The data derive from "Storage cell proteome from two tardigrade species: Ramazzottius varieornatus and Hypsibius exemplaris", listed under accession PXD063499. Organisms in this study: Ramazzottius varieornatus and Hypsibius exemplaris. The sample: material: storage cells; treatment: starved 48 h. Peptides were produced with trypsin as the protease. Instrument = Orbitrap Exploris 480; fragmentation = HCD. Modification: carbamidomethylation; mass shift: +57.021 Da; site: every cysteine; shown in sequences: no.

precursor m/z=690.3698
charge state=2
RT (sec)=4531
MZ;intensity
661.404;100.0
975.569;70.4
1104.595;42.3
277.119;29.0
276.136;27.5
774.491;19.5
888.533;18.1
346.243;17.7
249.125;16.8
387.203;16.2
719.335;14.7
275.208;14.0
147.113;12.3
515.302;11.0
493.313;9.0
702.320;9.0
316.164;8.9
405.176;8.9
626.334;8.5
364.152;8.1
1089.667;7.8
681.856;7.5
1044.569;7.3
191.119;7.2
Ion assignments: y1 (147.113) | int FE-28 (249.125) | y2 (275.208) | b3 (276.136) | int FE (277.119) | int PAF (316.164) | y3 (346.243) | int FES (364.152) | int PAFA (387.203) | b4 (405.176) | y4 (493.313) | y11^2+ (626.334) | y6 (661.404) | prec-17^2+ (681.856) | b7-17 (702.320) | b7 (719.335) | y7 (774.491) | y8 (888.533) | y9 (975.569) | y10 (1104.595)
Leading candidate: GAFESNIPAFAKK
Match confidence: 99%
Close rivals: none found
PTMs: none
Molecular formula: C64H98N16O18
Cleavages seen: 10 of 12
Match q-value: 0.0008
Source protein: Vitellogenin (RvY_01073-1, A0A1D1UL42)
Taxon: Ramazzottius varieornatus
Residues the ladder does not order: G1-A2, P8-A9